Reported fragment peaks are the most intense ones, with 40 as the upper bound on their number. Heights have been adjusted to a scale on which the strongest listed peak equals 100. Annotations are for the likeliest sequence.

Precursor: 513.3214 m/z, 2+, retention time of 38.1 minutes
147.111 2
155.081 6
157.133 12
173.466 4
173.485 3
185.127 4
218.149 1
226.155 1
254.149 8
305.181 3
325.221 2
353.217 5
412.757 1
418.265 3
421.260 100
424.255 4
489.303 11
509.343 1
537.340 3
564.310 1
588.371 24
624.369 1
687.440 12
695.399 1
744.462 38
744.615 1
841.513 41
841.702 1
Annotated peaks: 147.111: y1+; 218.149: y2+; 305.181: y3+; 418.265: y4+; 489.303: y5+; 588.371: y6+; 687.440: y7+; 744.462: y8+; 841.513: y9+; 421.260: y9++; 185.127: b2+; 537.340: b6+; 157.133: a2+; 509.343: a6+; 155.081: int. PG; 254.149: int. PGV; 353.217: int. PGVV; 424.255: int. PGVVA
Likeliest peptide: ALPGVVALSAK, high
Calculated monoisotopic mass: 1024.6281 Da
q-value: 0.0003
Protein: Phosphoglycerate kinase (pgk1, B6K4U7)
Protein positions: 404-414
Species: Schizosaccharomyces japonicus
Order not shown by the fragments: A1-L2

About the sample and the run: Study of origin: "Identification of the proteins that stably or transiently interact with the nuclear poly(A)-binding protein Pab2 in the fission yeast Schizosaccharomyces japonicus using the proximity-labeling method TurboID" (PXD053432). The sample is from Schizosaccharomyces japonicus. Conditions of this sample: material: vegetative cells; genotype: Pab2-TurboID fusion; treatment: bait: Pab2-TurboID proximity labeling; extract: streptavidin enrichment of biotinylated proteins. Digestion of the proteins employed trypsin. The fragmentation method was HCD, and the measurements were made on Orbitrap Fusion.